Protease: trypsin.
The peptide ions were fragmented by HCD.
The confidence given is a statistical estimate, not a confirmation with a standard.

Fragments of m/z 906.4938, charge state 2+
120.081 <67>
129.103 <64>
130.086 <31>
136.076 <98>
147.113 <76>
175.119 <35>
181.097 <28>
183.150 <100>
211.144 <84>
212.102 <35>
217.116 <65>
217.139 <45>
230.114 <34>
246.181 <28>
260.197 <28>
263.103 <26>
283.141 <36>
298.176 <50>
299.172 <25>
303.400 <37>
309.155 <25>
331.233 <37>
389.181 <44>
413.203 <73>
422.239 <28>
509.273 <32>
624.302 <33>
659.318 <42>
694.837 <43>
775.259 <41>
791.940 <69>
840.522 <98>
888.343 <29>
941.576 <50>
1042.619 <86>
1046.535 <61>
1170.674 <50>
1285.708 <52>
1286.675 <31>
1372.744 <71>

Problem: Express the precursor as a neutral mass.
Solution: In daltons, 1810.973, from (m/z − 1.00728) × 2.

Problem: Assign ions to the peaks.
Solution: {"y1": 147.113, "y2": 260.197, "y3": 331.233, "y8": 840.522, "y9": 941.576, "y10": 1042.619, "y12": 1170.674, "y13": 1285.708, "y14": 1372.744, "y16++": 791.940, "b3": 230.114, "y1-H2O": 129.103, "y1-NH3": 130.086, "b3-H2O": 212.102, "b4-H2O": 309.155, "b5-H2O": 422.239, "b6-H2O": 509.273, "b7-H2O": 624.302, "internal PL-CO": 183.150, "internal PL": 211.144, "internal PLS": 298.176, "internal PLSD": 413.203}

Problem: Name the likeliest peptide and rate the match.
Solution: AGTPLSDGATTPADILAIK (99%)

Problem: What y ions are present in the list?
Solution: y1, y2, y3, y8, y9, y10, y12, y13, y14 and y16.